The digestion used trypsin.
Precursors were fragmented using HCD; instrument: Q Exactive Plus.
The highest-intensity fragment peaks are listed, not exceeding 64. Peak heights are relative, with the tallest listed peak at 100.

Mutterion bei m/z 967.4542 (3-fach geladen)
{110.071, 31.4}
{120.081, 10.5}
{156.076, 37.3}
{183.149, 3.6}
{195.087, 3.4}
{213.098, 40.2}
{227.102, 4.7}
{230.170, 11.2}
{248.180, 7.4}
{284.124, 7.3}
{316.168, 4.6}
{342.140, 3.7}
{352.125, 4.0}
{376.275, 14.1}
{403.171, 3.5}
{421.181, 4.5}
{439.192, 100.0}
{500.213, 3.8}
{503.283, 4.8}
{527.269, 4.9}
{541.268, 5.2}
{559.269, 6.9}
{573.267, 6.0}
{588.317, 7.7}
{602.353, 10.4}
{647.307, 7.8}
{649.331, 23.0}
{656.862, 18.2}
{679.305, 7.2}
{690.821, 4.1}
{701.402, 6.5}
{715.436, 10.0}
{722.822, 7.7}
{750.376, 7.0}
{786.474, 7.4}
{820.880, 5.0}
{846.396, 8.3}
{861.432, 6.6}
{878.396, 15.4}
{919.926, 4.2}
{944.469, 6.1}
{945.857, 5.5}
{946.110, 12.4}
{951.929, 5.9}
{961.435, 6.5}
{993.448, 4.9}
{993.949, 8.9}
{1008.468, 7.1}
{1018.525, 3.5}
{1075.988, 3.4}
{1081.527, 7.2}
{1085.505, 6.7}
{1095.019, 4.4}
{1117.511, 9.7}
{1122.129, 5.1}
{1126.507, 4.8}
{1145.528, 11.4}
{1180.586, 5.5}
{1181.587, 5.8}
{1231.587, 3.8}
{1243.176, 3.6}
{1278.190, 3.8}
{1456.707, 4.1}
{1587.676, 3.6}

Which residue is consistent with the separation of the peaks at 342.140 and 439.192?
The gap is 97.052, which matches proline (P), residue mass 97.053.

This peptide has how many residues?
Number of residues: 24.

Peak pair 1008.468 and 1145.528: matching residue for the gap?
That is a gap of 137.060, so it matches histidine (H) (residue mass 137.059).

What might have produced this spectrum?
(tmt)-TGAEIC(cam)M(ox)HPDSPVDFTFTPLPEGH, probability 0.99

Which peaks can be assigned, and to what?
immonium H (110.071); immonium F (120.081); y1 (156.076); y2-H2O (195.087); y2 (213.098); internal-PE (227.102); cleaved tag (230.170); internal-PEG (284.124); y3 (342.140); y4-H2O (421.181); y4 (439.192); b8++ (573.267); b4 (588.317); y6 (649.331); b10++ (679.305); b5 (701.402); b11++ (722.822); y7 (750.376); b13++ (820.880); b6 (861.432); b14++ (878.396); b7-CH4SO (944.469); b15++ (951.929); b16-H2O++ (993.448); b16-H2O++ M+1 (993.949); b7 (1008.468); b17++ (1075.988); b8-CH4SO (1081.527); b18-H2O++ (1117.511); b18++ (1126.507); b8 (1145.528); b20++ (1231.587); y13 (1456.707)

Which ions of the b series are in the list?
b4, b5, b6, b7, b8, b10, b11, b13, b14, b15, b17, b18 and b20.

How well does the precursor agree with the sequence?
The calculated value is m/z 967.4526, and the resulting error is +1.7 ppm.

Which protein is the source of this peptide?
MBL fold metallo-hydrolase (E8L03_18580, A0ABX6NJG1), residues 72 to 95 (shared; other genes: 1).

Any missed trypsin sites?
No missed cleavages.